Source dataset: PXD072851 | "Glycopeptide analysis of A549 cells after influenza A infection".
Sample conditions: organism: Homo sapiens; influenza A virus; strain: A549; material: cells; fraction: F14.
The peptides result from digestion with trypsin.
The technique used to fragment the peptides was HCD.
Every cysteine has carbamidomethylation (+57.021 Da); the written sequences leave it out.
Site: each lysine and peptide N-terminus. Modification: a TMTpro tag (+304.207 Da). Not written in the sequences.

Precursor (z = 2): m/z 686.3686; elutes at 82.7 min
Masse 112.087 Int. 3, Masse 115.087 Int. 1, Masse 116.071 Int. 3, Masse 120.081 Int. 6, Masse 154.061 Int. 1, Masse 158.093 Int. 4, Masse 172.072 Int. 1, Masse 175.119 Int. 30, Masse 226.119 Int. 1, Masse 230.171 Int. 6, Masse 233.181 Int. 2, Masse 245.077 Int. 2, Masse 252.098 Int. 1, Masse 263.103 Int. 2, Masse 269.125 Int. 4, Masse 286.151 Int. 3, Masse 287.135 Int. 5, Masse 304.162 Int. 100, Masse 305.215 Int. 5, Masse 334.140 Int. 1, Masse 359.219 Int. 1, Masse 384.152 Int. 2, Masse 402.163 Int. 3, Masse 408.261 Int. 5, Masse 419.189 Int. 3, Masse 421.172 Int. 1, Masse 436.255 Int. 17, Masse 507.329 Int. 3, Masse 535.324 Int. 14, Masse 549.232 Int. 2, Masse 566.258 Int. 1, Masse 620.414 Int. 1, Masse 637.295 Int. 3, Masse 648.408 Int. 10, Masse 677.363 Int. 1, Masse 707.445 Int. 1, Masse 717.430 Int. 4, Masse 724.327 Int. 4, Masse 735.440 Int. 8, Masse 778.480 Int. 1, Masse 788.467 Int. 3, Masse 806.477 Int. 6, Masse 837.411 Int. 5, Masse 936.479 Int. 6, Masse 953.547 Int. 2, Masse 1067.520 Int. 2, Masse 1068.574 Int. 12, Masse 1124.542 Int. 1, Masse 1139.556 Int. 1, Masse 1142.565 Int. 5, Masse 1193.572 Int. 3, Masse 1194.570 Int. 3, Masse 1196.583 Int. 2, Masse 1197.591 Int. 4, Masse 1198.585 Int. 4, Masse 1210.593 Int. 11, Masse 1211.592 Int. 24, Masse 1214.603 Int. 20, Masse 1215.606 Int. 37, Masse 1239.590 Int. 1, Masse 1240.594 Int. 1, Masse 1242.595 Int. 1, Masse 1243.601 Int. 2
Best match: MVLSAFDER
Certainty: 0.99
Modified residues: only the fixed ones
Elemental formula: C54[13C]7H99N13[15N]2O18S
Monoisotopic mass: 1370.7189 Da
Precursor error: +2.7 ppm
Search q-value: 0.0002
From protein: Nucleoprotein (NP, A0A516TQ93)
Neutral mass: 1370.723 Da
Order not fixed by the main ion series: none
Annotated peaks: 175.12: y1 | 304.16: y2 | 419.19: y3 | 566.26: y4 | 637.30: y5 | 724.33: y6 | 837.41: y7 | 936.48: y8 | 436.26: b1 | 535.32: b2 | 648.41: b3 | 735.44: b4 | 806.48: b5 | 953.55: b6 | 1068.57: b7 | 158.09: y1-NH3 | 286.15: y2-H2O | 287.14: y2-NH3 | 402.16: y3-NH3 | 549.23: y4-NH3 | 717.43: b4-H2O | 788.47: b5-H2O | 408.26: a1 | 507.33: a2 | 620.41: a3 | 707.45: a4 | 778.48: a5 | 677.36: prec-H2O++ | 245.08: int(DE) | 263.10: int(FD) | 334.14: int(AFD) | 421.17: int(SAFD) | 112.09: Imm-R-NH3 | 120.08: Imm-F | 305.22: intact tag